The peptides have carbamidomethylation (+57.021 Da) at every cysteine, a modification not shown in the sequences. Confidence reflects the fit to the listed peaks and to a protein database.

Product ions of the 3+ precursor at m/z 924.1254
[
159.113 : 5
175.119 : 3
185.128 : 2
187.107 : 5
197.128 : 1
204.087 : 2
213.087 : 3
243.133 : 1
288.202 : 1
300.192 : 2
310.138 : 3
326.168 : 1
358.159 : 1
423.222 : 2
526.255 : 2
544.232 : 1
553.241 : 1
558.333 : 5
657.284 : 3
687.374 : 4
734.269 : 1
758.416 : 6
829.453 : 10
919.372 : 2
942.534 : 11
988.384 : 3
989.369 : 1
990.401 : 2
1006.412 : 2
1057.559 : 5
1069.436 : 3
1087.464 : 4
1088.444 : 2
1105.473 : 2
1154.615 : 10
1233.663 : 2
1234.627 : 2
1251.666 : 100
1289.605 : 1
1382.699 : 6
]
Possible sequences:
- SVLEDMEDSVLAVMPPDIAAEAQALR (0.99)
PTMs: none | Chemical formula: C118H196N30O42S2 | Monoisotopic mass: 2769.3565 Da | Share of listed intensity explained: 93% | Bond coverage: 17 of 25 | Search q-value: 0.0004 | Order not fixed by the main ion series: S1-V2, E4-D8, L11-A12, A22-A24
Annotated peaks:
y12: 1251.666
y9: 942.534
y8: 829.453
y11: 1154.615
y7: 758.416
y13: 1382.699
y5: 558.333
a2: 159.113
b2: 187.107
y10: 1057.559
b10-H2O: 1087.464
y6: 687.374
y1: 175.119
b9-H2O: 988.384
b6-H2O: 657.284
internal-PPD: 310.138
internal-PD: 213.087
b10: 1105.473
b8: 919.372
internal-LA: 185.128
b9: 1006.412
internal-PPDI: 423.222
y12-NH3: 1234.627
b3: 300.192
y12-H2O: 1233.663
b5-H2O: 526.255
b12: 1289.605
internal-LED: 358.159
internal-PDI: 326.168
y2: 288.202
internal-LE: 243.133

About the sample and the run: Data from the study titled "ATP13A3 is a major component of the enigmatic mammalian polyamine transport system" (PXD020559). Origin (species): Cricetulus griseus. Sample conditions: strain: CHO cells; material: cells; extract: membrane fraction. Cleaved with trypsin. Analysis was carried out on Q Exactive HF. The software merged each recognised isotope cluster into one peak at charge 1.